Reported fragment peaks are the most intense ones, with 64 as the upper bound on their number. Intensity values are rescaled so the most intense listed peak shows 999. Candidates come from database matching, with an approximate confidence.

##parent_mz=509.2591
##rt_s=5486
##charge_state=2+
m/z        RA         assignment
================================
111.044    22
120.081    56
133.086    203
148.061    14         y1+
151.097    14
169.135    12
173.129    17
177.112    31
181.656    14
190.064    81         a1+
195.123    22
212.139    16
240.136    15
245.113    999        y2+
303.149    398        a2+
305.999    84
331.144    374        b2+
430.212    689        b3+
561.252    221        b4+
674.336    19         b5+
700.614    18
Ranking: {"[+57.0215]-C[+57.0215]IVMIVPE": 0.75}
Measured neutral mass: 1016.504 Da

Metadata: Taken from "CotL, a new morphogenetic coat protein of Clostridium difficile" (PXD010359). Sample origin: Clostridioides difficile 630. The study characterises CotL, a spore coat protein of Clostridioides difficile needed for assembly of the spore coat and exosporium. Shotgun proteomics of purified spores was used to identify spore proteins. Only one run, from strain 630 spores, is deposited here. Experimental condition: strain: 630; material: spores; extract: total spore proteins, urea 8 M. Enzyme used for proteolysis: trypsin. Acquisition: HCD on Q Exactive HF.